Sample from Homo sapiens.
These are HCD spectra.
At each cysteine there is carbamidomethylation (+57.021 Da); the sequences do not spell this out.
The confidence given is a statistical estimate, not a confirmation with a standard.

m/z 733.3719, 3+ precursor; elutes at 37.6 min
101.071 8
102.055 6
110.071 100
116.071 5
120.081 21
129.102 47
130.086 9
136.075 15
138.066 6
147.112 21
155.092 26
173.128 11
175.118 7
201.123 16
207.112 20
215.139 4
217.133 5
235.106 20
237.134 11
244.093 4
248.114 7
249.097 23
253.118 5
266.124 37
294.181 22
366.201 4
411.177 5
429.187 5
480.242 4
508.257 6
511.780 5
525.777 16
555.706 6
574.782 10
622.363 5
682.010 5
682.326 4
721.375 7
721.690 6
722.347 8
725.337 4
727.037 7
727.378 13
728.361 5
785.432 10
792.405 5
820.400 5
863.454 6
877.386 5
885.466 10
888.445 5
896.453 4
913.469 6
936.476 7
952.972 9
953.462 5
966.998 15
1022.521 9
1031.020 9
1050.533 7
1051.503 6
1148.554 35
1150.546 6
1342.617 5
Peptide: HQYSVKLGHPDTLNQGEFK
ID confidence: almost certain
Chemical formula: C98H148N28O30
Calculated monoisotopic mass: 2197.0916 Da
Error: +1.0 ppm
Bonds covered: 14 of 18
Source protein: Protein S100-A9 (S100A9, P06702)
Position in protein: 20-38
Neutral mass: 2197.094 Da
Ions assigned: 110.071 -> immonium H, 129.102 -> y1-H2O, 266.124 -> b2, 1148.554 -> y10, 249.097 -> b2-NH3, 294.181 -> y2, 147.112 -> y1, 120.081 -> immonium F, 525.777 -> b9 2+, 136.075 -> immonium Y, 966.998 -> y17 2+, 885.466 -> y16 2+, 574.782 -> y10 2+, 1031.020 -> y18 2+, 952.972 -> b17 2+, 130.086 -> y1-NH3, 1022.521 -> y18-NH3 2+, 101.071 -> immonium Q, 722.347 -> y6, 936.476 -> y8, 248.114 -> b2-H2O, 1050.533 -> b9, 1051.503 -> y9, 102.055 -> immonium E, 728.361 -> y13 2+, 792.405 -> y14 2+, 411.177 -> b3-H2O, 429.187 -> b3, 1342.617 -> y12, 888.445 -> b16 2+, 480.242 -> y4, 896.453 -> b8-NH3, 215.139 -> int TL